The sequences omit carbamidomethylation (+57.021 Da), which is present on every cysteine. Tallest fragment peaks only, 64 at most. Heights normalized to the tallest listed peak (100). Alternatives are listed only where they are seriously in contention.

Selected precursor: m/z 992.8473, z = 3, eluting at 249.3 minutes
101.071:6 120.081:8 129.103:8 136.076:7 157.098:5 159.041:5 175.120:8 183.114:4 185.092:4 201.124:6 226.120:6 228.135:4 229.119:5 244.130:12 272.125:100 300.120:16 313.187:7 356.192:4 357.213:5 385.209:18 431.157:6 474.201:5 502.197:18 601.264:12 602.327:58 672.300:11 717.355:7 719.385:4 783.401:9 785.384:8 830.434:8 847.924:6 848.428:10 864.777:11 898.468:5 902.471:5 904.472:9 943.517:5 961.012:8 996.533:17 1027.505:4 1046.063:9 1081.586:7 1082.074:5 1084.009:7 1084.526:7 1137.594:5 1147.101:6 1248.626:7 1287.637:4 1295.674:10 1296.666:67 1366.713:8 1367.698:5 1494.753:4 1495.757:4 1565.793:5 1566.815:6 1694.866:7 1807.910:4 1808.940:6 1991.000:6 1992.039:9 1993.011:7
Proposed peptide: (+43.01)-DLLPSDMAVALLEAQAGTGHIIDPATSAR
Reliability: 99%
Modifications: carbamylation on the N-terminus | Elemental formula: C127H210N36O44S | Theoretical neutral mass: 2975.5022 Da | Source protein: Plectin (PLEC, Q15149) | Protein positions: 3184-3212 | Residues whose order the peaks leave open: P4-D6, G17-T18, G19-H20, P24-A28
Assigned peaks:
101.071 6 imm Q
120.081 8 n/a
129.103 8 n/a
136.076 7 n/a
157.098 5 internal PS-28
159.041 5 b1
175.120 8 y1
183.114 4 n/a
185.092 4 internal PS
201.124 6 internal ID-28
226.120 6 n/a
228.135 4 n/a
229.119 5 internal ID
244.130 12 a2
272.125 100 b2
300.120 16 internal PSD
313.187 7 n/a
356.192 4 n/a
357.213 5 a3
385.209 18 b3
431.157 6 internal PSDM
474.201 5 n/a
502.197 18 internal PSDMA
601.264 12 internal PSDMAV
602.327 58 y6
672.300 11 n/a
717.355 7 y7
719.385 4 n/a
783.401 9 y16^2
785.384 8 n/a
830.434 8 y8
847.924 6 y17^2
848.428 10 y17^2 13C
864.777 11 y26^3
898.468 5 n/a
902.471 5 y27^3
904.472 9 y18^2
943.517 5 y9
961.012 8 y19^2
996.533 17 y20^2
1027.505 4 n/a
1046.063 9 y21^2
1081.586 7 y22^2
1082.074 5 n/a
1084.009 7 n/a
1084.526 7 n/a
1137.594 5 y11
1147.101 6 y23^2
1248.626 7 n/a
1287.637 4 y26-18^2
1295.674 10 y13
1296.666 67 y26^2
1366.713 8 y14
1367.698 5 n/a
1494.753 4 y15
1495.757 4 y15 13C
1565.793 5 y16
1566.815 6 n/a
1694.866 7 y17
1807.910 4 y18
1808.940 6 n/a
1991.000 6 n/a
1992.039 9 y20
1993.011 7 n/a

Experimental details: This one is from Homo sapiens. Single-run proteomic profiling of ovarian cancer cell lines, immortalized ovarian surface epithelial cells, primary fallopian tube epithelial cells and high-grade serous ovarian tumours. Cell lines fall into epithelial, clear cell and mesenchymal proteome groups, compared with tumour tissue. enzyme=trypsin. Precursors were fragmented using HCD.